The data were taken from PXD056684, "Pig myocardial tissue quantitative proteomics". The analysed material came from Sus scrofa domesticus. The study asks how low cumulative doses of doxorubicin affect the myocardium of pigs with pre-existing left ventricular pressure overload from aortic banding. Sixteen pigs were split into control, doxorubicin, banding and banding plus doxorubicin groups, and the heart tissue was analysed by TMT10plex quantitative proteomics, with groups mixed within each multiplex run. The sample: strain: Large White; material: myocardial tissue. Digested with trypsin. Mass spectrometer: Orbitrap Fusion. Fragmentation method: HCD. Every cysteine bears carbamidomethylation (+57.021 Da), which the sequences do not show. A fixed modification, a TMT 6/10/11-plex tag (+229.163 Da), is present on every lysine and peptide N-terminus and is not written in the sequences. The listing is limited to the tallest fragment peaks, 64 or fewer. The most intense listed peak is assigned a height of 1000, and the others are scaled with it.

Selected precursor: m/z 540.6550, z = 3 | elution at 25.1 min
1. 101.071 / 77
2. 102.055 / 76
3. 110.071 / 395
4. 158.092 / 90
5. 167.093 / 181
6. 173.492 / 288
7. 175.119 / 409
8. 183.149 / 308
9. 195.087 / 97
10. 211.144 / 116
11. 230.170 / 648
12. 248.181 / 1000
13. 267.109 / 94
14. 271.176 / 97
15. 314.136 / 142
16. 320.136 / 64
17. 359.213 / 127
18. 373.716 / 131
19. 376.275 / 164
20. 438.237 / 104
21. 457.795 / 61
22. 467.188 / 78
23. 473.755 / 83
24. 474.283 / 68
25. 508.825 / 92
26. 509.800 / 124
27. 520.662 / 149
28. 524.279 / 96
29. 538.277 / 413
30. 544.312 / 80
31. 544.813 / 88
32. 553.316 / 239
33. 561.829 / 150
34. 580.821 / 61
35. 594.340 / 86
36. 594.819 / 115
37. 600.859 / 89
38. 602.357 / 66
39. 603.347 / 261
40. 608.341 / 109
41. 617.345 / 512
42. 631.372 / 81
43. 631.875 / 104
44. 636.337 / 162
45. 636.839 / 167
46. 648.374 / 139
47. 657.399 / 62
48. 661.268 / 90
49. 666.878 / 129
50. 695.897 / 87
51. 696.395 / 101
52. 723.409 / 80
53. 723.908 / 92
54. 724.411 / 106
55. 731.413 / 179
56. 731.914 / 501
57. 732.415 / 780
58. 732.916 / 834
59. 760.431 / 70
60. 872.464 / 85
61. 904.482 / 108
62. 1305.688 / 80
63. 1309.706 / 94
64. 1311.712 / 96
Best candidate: EKGSSASQVLR [secure, 99%]
PTMs: only the fixed ones
Chemical formula: C63[13C]8H124N18[15N]2O22
Precursor mass error: +1.5 ppm
Explained intensity: 28%
Backbone bonds with an ion: 9 of 10
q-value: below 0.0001
Neutral mass: 1618.943 Da
Peak labels:
y1: 175.119
y5: 602.357
y7: 760.431
y9: 904.482
y10++: 631.372
b1: 359.213
b5++: 474.283
b6++: 509.800
b7++: 553.316
b8++: 617.345
b9++: 666.878
y1-NH3: 158.092
y2-NH3: 271.176
b7-H2O++: 544.312
b8-H2O++: 608.341
imm(Q): 101.071
imm(E): 102.055
intact tag: 230.170
b7-H2O++ isotope: 544.813
y10++ isotope: 631.875